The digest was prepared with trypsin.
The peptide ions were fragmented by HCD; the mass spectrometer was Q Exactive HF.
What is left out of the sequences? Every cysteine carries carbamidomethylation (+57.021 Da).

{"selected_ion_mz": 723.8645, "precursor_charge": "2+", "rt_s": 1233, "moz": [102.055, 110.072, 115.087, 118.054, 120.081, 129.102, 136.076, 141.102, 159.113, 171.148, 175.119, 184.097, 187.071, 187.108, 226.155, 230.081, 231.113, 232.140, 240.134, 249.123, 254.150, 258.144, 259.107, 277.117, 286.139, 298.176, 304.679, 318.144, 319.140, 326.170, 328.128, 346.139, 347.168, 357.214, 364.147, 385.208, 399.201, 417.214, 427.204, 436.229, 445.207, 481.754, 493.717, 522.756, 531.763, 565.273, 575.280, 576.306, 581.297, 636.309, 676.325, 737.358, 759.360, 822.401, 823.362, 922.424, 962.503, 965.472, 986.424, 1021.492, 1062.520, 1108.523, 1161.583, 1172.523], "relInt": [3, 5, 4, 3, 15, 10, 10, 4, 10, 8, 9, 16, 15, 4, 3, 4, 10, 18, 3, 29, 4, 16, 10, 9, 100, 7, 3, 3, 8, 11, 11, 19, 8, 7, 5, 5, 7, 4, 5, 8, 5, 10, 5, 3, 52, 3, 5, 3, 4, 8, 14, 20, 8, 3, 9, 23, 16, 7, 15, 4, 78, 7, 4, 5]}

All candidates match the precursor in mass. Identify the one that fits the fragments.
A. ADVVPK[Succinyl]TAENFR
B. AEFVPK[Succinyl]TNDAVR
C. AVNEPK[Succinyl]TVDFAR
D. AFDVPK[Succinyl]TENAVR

ADVVPK[Succinyl]TAENFR, choice A. Totals of matched b and y ions: 13 for A, 1 for B, 1 for C and 1 for D.

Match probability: 0.99
Annotated peaks: 102.055 Imm-E, 120.081 Imm-F, 175.119 y1, 187.071 b2, 258.144 a3, 286.139 b3, 298.176 int PK[Succinyl]-CO, 326.170 int PK[Succinyl], 357.214 a4, 385.208 b4, 436.229 y3, 522.756 y8-H2O++, 531.763 y8++, 565.273 y4, 581.297 y9++, 636.309 y5, 737.358 y6, 965.472 y7, 1062.520 y8, 1108.523 b10-NH3, 1161.583 y9